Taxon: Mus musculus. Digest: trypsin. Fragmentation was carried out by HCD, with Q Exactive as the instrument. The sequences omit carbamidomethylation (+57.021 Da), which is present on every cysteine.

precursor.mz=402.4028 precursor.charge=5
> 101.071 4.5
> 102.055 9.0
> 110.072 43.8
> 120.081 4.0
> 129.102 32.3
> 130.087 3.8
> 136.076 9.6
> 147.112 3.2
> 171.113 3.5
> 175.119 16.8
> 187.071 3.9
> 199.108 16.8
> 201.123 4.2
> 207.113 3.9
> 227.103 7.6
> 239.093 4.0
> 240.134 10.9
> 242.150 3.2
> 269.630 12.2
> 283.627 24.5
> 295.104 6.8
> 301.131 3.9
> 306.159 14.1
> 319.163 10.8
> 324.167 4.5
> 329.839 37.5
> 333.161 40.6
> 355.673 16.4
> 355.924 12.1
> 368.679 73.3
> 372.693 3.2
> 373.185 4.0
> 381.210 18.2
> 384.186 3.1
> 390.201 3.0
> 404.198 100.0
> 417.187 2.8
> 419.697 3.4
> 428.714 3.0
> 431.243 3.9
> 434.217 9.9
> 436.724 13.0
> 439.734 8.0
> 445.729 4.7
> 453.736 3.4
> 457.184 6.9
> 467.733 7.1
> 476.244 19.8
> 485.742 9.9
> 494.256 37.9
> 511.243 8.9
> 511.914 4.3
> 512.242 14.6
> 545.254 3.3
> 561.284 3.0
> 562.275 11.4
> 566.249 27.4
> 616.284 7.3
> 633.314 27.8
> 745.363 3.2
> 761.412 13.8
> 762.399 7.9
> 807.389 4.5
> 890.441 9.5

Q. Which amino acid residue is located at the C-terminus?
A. Arginine, written R.

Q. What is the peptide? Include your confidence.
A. HYQHVAAVDPEKAQQMR
Confidence: 99%

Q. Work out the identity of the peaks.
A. 101.071 (imm Q); 102.055 (imm E); 110.072 (imm H); 136.076 (imm Y); 171.113 (VA internal); 175.119 (y1); 199.108 (PE-28 internal); 227.103 (PE internal); 242.150 (VAA internal); 283.627 (b4(2+)); 301.131 (b2); 306.159 (y2); 329.839 (y8(3+)); 333.161 (b5(2+)); 368.679 (b6(2+)); 372.693 (y6-17(2+)); 381.210 (y6(2+)); 404.198 (b7(2+)); 417.187 (y3-17); 434.217 (y3); 436.724 (y7-18(2+)); 445.729 (y7(2+)); 453.736 (b8(2+)); 485.742 (y8-17(2+)); 494.256 (y8(2+)); 511.243 (b9(2+)); 545.254 (y4-17); 562.275 (y4); 566.249 (b4); 616.284 (y5-17); 633.314 (y5); 761.412 (y6); 807.389 (b7)

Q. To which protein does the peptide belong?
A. Amyloid beta precursor like protein 1 (Aplp1, Q03157), residues 434 to 450.

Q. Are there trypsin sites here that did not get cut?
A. The chain stayed uncut after K12, which makes 1.

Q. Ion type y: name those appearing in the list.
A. y1, y2, y3, y4, y5, y6, y7 and y8.